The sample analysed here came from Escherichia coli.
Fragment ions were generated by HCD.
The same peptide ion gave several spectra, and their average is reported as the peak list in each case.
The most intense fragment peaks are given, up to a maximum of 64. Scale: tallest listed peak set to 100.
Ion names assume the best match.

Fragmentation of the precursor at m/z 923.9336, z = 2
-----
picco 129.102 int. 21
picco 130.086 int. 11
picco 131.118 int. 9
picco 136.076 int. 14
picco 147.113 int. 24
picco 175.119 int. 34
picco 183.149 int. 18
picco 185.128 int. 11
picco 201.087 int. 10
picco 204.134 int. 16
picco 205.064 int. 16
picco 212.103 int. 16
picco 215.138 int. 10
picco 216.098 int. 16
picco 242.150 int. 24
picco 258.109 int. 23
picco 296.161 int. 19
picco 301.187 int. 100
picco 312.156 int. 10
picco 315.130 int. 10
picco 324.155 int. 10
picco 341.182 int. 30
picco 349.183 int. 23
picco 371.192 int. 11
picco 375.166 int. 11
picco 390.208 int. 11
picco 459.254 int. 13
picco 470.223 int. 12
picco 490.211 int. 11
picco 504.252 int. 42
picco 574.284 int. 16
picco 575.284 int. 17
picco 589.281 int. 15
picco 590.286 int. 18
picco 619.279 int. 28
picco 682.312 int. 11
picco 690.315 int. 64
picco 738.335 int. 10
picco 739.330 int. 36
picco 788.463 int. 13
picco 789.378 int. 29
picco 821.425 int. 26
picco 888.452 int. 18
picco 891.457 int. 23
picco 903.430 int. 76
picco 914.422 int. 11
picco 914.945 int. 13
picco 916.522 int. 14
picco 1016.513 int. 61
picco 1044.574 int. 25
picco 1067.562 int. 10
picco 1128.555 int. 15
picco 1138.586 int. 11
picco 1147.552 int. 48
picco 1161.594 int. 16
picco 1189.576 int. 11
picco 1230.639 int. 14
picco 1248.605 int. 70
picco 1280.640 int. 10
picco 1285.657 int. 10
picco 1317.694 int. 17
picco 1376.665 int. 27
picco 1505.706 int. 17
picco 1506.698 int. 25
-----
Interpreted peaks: 175.12: y1 | 216.10: int. SGA | 324.16: b2-H2O | 390.21: y4 | 504.25: y5 | 574.28: y11²⁺ | 619.28: y6 | 682.31: b5-H2O | 690.32: y7 | 789.38: y8 | 903.43: y9 | 914.95: precursor-H2O²⁺ | 1016.51: y10 | 1147.55: y11 | 1248.61: y12 | 1376.67: y13 | 1505.71: y14 | 1506.70: y14+i
Rank 1: (succ)-IQEQTMLNVADNSGAR (very strong, 99%)
Formula: C74H123N23O30S | Intensity explained: 42% | Cleavages seen: 12 of 15 | Source protein: Large ribosomal subunit protein uL14 (rplN, P0ADY3) | Taxon: Escherichia coli | Order not fixed by the main ion series: I1-Q2, S13-A15